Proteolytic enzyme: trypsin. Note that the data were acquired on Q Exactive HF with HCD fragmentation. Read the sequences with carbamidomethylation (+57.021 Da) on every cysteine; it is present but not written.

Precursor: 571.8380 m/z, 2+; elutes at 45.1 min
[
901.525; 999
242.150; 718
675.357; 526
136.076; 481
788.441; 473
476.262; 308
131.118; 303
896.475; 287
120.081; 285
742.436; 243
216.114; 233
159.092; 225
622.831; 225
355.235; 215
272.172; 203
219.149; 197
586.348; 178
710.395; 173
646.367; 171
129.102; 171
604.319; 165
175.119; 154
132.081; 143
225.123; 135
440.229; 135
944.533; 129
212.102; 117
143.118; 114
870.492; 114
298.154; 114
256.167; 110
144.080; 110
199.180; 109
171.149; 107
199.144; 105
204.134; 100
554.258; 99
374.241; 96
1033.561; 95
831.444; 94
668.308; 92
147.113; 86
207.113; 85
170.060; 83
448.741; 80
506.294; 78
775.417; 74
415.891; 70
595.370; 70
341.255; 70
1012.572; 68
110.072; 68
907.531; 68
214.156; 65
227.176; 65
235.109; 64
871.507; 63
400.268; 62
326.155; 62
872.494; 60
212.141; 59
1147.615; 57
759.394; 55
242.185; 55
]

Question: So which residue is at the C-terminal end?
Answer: Arginine, symbol R.

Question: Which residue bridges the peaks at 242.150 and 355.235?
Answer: Observed difference: 113.085. Matching residue: leucine or isoleucine (L/I). Residue mass: 113.084.

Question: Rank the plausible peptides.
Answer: LQLLAQPGFR
Estimated probability: 99%

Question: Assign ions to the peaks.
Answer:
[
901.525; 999 y8
242.150; 718 b2
675.357; 526 y6
136.076; 481 ?
788.441; 473 y7
476.262; 308 y4
131.118; 303 ?
896.475; 287 ?
120.081; 285 imm. F
742.436; 243 ?
216.114; 233 ?
159.092; 225 ?
622.831; 225 ?
355.235; 215 b3
272.172; 203 ?
219.149; 197 ?
586.348; 178 ?
710.395; 173 ?
646.367; 171 ?
129.102; 171 ?
604.319; 165 y5
175.119; 154 y1
132.081; 143 ?
225.123; 135 b2-NH3
440.229; 135 ?
944.533; 129 ?
212.102; 117 ?
143.118; 114 ?
870.492; 114 ?
298.154; 114 ?
256.167; 110 ?
144.080; 110 ?
199.180; 109 ?
171.149; 107 ?
199.144; 105 ?
204.134; 100 ?
554.258; 99 ?
374.241; 96 ?
1033.561; 95 ?
831.444; 94 ?
668.308; 92 ?
147.113; 86 ?
207.113; 85 ?
170.060; 83 ?
448.741; 80 ?
506.294; 78 ?
775.417; 74 ?
415.891; 70 ?
595.370; 70 ?
341.255; 70 ?
1012.572; 68 ?
110.072; 68 ?
907.531; 68 ?
214.156; 65 a2
227.176; 65 ?
235.109; 64 ?
871.507; 63 ?
400.268; 62 ?
326.155; 62 ?
872.494; 60 ?
212.141; 59 ?
1147.615; 57 ?
759.394; 55 ?
242.185; 55 ?
]